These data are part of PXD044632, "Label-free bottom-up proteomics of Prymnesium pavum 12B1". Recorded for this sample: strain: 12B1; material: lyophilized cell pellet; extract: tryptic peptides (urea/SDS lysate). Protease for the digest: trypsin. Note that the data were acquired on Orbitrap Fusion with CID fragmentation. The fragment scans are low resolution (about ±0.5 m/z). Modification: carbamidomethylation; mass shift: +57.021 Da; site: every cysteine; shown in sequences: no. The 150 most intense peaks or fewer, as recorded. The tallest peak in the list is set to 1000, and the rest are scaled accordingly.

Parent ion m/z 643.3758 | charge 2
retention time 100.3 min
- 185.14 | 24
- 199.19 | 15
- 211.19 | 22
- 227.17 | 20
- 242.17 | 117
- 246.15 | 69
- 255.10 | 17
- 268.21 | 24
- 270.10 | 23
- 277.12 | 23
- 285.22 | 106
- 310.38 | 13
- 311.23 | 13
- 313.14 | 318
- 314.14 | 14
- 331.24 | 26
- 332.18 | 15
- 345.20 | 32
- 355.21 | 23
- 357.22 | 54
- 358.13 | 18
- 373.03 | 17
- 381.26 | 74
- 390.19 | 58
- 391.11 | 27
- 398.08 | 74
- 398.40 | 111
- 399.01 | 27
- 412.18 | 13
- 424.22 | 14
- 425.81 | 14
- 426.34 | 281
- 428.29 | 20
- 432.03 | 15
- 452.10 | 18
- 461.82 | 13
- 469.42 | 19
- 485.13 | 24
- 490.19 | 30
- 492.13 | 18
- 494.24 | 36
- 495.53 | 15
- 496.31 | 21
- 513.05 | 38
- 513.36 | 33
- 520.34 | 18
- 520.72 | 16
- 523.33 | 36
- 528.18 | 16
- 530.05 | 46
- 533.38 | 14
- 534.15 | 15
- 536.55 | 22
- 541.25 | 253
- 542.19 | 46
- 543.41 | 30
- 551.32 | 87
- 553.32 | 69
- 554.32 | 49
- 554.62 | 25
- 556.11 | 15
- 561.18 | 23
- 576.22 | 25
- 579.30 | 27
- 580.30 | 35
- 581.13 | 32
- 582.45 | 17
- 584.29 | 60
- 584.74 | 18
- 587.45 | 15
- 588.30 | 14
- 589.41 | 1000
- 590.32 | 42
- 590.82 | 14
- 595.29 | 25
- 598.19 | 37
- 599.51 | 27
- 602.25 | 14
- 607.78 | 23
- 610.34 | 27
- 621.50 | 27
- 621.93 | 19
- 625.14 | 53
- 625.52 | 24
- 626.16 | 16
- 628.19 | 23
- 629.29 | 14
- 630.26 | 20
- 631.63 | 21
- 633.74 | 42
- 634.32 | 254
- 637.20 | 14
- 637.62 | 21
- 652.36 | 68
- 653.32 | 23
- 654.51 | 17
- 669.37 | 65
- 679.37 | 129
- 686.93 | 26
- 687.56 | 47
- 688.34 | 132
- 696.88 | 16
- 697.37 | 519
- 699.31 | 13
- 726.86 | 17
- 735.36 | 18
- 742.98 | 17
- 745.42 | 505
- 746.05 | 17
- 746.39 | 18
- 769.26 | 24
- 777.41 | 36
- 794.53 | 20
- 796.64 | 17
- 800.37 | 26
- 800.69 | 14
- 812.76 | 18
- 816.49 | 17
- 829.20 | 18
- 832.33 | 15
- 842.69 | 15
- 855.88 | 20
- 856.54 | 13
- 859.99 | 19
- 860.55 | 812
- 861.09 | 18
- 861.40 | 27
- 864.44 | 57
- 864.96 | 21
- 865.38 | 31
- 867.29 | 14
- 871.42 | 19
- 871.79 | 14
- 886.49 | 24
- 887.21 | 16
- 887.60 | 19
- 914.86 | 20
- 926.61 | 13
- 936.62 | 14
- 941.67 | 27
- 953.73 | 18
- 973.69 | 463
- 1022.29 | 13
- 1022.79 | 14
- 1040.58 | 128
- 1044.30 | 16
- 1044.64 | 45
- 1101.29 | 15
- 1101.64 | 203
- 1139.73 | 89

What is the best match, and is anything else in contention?
- ALGALDGVPFVVK (99%)

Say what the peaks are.
246.15 y2, 345.20 y3, 589.41 y5, 688.34 y6, 745.42 y7, 860.55 y8, 973.69 y9, 1044.64 y10, 1101.64 y11, 551.32 y11^2, 185.14 b2, 242.17 b3, 313.14 b4, 426.34 b5, 541.25 b6, 697.37 b8, 1040.58 b11, 1139.73 b12, 523.33 b6-H2O, 580.30 b7-H2O, 679.37 b8-H2O, 285.22 a4, 398.40 a5, 513.36 a6, 669.37 a8, 634.32 prec-H2O^2, 542.19 b6 isotope, 590.32 y5 isotope

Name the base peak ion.
The peak at m/z 589.41 is y5: the last 5 residues (PFVVK), charge 1+.